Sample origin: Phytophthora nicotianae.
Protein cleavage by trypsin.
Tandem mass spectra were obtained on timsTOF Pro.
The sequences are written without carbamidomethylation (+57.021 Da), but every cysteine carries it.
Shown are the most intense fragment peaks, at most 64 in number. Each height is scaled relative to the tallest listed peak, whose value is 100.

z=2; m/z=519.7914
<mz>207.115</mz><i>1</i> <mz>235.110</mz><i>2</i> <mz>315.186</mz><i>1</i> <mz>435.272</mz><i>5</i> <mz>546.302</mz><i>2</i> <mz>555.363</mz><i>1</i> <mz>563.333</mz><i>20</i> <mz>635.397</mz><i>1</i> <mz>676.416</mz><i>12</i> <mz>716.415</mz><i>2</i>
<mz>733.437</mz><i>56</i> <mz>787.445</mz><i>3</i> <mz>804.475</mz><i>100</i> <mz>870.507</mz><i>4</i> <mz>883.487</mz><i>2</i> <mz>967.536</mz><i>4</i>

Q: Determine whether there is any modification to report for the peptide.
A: No, none to report.

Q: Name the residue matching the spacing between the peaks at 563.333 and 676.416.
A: Gap of 113.083 observed, consistent with residue mass 113.084 for leucine or isoleucine (L/I).

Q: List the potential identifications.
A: AYAGLQLFR
Confidence: 99%
Alternatives: -

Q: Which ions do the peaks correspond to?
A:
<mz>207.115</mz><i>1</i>[a2] <mz>235.110</mz><i>2</i>[b2] <mz>315.186</mz><i>1</i>[none] <mz>435.272</mz><i>5</i>[y3] <mz>546.302</mz><i>2</i>[y4-NH3] <mz>555.363</mz><i>1</i>[none] <mz>563.333</mz><i>20</i>[y4] <mz>635.397</mz><i>1</i>[none] <mz>676.416</mz><i>12</i>[y5] <mz>716.415</mz><i>2</i>[y6-NH3]
<mz>733.437</mz><i>56</i>[y6] <mz>787.445</mz><i>3</i>[y7-NH3] <mz>804.475</mz><i>100</i>[y7] <mz>870.507</mz><i>4</i>[none] <mz>883.487</mz><i>2</i>[none] <mz>967.536</mz><i>4</i>[y8]

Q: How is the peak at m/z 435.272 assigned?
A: The ion observed at m/z 435.272 is y3. It represents the last 3 residues (LFR), charge 1+.